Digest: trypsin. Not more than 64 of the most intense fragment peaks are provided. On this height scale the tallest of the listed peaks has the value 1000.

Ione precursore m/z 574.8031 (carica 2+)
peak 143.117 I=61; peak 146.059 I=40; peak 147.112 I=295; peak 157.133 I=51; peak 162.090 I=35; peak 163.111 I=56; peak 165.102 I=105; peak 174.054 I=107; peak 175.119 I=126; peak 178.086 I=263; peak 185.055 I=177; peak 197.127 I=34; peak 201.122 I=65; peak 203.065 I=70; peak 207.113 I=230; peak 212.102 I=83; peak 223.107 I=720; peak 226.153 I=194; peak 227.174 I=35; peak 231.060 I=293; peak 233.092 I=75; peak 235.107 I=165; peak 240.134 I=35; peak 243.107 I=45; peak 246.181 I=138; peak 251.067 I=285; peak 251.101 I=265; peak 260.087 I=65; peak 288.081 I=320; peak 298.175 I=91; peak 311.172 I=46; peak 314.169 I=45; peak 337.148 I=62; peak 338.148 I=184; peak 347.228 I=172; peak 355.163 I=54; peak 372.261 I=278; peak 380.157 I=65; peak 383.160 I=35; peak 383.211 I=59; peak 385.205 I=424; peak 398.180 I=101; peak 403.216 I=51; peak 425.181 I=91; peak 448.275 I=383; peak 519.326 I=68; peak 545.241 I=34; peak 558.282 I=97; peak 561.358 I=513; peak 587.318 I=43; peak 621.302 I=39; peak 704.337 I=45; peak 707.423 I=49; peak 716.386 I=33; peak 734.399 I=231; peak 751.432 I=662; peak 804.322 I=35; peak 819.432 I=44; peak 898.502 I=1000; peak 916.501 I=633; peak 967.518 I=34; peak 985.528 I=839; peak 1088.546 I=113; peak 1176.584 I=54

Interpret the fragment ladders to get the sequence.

For the precursor at m/z 574.8031 in charge state 2+, the neutral mass is 1147.592 Da.

Stepping through the y ions from the C-terminus, beginning from water plus a proton (19.018):
y1 147.112: +128.094 = K
y2 246.181: +99.069 = V
y3 347.228: +101.047 = T
y4 448.275: +101.047 = T
y5 561.358: +113.083 = L/I
y6 751.432: +190.074 = W(+3.99)
y7 898.502: +147.070 = F
y8 985.528: +87.026 = S
Gap between the last y ion and the whole peptide (MH+): 163.07 = Y

Calculated mass 1147.591 Da; matched peptide YSFW(+3.99)LTTVK. Note that the steps do not separate L from I.

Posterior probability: 0.90
Fragment ions: 147.112 is y1, 246.181 is y2, 347.228 is y3, 448.275 is y4, 561.358 is y5, 751.432 is y6, 898.502 is y7, 985.528 is y8, 251.101 is b2, 734.399 is y6-NH3, 967.518 is y8-H2O, 233.092 is b2-H2O, 380.157 is b3-H2O, 223.107 is a2, 201.122 is TV internal, 207.113 is SF-CO internal, 235.107 is SF internal, 338.148 is FW(+3.99) internal, 425.181 is SFW(+3.99) internal